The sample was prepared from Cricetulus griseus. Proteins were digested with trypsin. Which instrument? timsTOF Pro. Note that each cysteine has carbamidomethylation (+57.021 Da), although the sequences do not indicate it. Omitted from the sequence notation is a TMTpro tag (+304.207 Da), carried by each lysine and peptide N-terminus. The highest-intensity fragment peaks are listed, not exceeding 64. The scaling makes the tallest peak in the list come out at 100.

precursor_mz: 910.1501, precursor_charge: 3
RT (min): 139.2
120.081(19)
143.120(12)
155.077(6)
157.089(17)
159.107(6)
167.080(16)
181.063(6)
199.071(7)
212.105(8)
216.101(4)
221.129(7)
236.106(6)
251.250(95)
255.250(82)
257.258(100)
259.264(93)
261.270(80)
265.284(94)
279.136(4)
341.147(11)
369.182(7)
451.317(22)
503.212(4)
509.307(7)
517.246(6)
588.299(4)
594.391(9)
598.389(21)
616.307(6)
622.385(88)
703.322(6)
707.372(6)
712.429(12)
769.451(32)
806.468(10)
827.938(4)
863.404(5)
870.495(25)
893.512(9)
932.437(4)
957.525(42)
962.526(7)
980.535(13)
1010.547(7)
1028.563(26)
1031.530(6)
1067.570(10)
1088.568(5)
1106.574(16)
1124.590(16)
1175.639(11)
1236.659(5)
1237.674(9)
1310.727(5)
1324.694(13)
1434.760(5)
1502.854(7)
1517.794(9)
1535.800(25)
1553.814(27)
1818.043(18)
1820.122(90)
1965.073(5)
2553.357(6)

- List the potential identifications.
  FGIPSSSSGLSQTFASTGNFK (confidence 99%)

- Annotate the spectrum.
  451.317 is y1 | 598.389 is y2 | 712.429 is y3 | 769.451 is y4 | 870.495 is y5 | 957.525 is y6 | 1028.563 is y7 | 1175.639 is y8 | 509.307 is b2 | 622.385 is b3 | 806.468 is b5 | 893.512 is b6 | 980.535 is b7 | 1067.570 is b8 | 1124.590 is b9 | 1237.674 is b10 | 1324.694 is b11 | 1553.814 is b13 | 1010.547 is y7-H2O | 962.526 is b7-H2O | 1106.574 is b9-H2O | 1434.760 is b12-H2O | 1535.800 is b13-H2O | 594.391 is a3 | 503.212 is int(PSSSSG) | 120.081 is imm F

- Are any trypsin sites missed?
  No site was missed.